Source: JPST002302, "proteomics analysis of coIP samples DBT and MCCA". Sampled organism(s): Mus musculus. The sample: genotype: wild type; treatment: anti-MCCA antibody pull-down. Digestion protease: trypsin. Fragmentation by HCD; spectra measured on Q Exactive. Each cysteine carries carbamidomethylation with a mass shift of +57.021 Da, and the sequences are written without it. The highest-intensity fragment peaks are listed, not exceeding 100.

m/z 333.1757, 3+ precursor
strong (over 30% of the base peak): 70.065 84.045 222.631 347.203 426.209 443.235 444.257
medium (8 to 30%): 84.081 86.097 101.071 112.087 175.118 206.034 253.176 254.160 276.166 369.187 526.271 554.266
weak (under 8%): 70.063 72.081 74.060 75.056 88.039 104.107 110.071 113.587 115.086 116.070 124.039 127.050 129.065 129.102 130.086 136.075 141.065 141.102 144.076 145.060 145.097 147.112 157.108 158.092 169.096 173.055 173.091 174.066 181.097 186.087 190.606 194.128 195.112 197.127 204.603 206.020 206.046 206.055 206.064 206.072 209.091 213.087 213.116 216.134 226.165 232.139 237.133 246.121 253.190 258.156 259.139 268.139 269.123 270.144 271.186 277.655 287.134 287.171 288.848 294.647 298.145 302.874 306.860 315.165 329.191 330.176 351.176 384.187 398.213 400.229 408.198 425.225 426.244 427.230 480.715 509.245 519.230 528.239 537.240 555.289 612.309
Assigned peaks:
70.07 → immonium P
74.06 → immonium T
84.05 → immonium Q-NH3
88.04 → immonium D
101.07 → immonium Q
112.09 → immonium R-NH3
141.10 → internal PA-CO
145.06 → internal DG-CO
145.10 → internal AT-CO
157.11 → y1-H2O
158.09 → y1-NH3
169.10 → internal PA
173.06 → internal DG
173.09 → internal AT
175.12 → y1
186.09 → internal GQ
204.60 → b4-H2O++
213.09 → internal PD
222.63 → y4++
226.17 → a2
237.13 → b2-NH3
254.16 → b2
258.16 → y2-H2O
259.14 → y2-NH3
269.12 → b5-NH3++
270.14 → internal PAT
276.17 → y2
277.66 → y5-H2O++
329.19 → y3-H2O
330.18 → y3-NH3
347.20 → y3
351.18 → b3-H2O
369.19 → b3
398.21 → a4
408.20 → b4-H2O
426.21 → b4
426.24 → y4-H2O
427.23 → y4-NH3
444.26 → y4
526.27 → a5
537.24 → b5-NH3
554.27 → b5
555.29 → y5-NH3
612.31 → y6-NH3
Peptide candidates:
1) RPDGQPATR | 99%
PTMs: none | Formula: C40H68N16O14 | Calculated monoisotopic mass: 996.5101 Da | Precursor mass error: -4.8 ppm | Protein match: Basement membrane-specific heparan sulfate proteoglycan core protein (Hspg2, Q05793) | Organism: Mus musculus | Residues the ladder does not order: R1-P2